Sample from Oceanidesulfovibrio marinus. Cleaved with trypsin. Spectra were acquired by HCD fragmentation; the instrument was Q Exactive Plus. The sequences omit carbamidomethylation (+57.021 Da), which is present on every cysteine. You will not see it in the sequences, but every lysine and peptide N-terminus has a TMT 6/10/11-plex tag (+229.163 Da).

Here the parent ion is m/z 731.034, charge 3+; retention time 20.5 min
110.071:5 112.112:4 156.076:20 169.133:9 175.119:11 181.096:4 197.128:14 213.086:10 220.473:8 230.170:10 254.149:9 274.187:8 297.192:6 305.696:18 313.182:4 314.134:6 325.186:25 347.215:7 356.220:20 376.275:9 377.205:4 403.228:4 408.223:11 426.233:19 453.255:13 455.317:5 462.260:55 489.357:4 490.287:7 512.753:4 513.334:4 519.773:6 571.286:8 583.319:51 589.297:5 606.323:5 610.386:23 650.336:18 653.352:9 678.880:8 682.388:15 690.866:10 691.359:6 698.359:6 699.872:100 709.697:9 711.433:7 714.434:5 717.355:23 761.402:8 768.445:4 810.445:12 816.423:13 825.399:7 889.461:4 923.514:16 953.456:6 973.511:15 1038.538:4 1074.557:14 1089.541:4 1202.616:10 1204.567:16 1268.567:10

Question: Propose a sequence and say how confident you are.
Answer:
1. M(+15.99)IYGDQAEDPDTPKH, 99%

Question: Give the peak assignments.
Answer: 156.076 y1, 513.334 y2, 610.386 y3, 305.696 y3(2+), 711.433 y4, 356.220 y4(2+), 923.514 y6, 462.260 y6(2+), 1038.538 y7, 519.773 y7(2+), 377.205 b1, 490.287 b2, 653.352 b3, 825.399 b5, 953.456 b6, 1268.567 b9, 347.215 y4-H2O(2+), 453.255 y6-H2O(2+), 761.402 b5-CH4SO, 889.461 b6-CH4SO, 1089.541 b8-CH4SO, 1204.567 b9-CH4SO, 709.697 precursor-CH4SO(3+), 314.134 int PDT, 768.445 int PDTPK, 110.071 Imm-H, 230.170 tag ion